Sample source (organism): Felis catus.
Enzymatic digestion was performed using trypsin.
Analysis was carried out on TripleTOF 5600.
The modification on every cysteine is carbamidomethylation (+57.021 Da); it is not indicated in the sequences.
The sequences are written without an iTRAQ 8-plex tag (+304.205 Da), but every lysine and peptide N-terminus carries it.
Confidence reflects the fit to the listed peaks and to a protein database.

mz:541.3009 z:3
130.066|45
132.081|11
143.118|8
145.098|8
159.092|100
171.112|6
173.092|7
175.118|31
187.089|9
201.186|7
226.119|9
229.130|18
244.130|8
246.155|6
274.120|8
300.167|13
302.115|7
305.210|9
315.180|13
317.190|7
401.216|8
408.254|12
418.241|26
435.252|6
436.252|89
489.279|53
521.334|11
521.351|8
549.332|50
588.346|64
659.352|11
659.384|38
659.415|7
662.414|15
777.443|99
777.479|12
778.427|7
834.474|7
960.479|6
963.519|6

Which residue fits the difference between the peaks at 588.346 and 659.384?
The interval measures 71.038 and matches alanine (A), residue mass 71.037.

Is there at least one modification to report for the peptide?
No, nothing to report.

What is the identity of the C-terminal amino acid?
Arginine, symbol R.

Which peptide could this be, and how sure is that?
MLLDWAVATAAR (99%)

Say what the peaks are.
m/z 143.118: int. AV-CO
m/z 145.098: int. AT-CO
m/z 159.092: immonium W
m/z 171.112: int. AV
m/z 173.092: int. AT
m/z 175.118: y1
m/z 226.119: int. ATA-H2O
m/z 229.130: y2-NH3
m/z 244.130: int. ATA
m/z 246.155: y2
m/z 274.120: int. DW-CO
m/z 300.167: y3-NH3
m/z 302.115: int. DW
m/z 305.210: cleaved tag
m/z 317.190: y3
m/z 401.216: y4-NH3
m/z 408.254: a1
m/z 418.241: y4
m/z 436.252: b1
m/z 489.279: y5
m/z 521.351: a2
m/z 549.332: b2
m/z 588.346: y6
m/z 659.384: y7
m/z 662.414: b3
m/z 777.443: b4
m/z 960.479: y9
m/z 963.519: b5

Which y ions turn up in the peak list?
y1, y2, y3, y4, y5, y6, y7 and y9.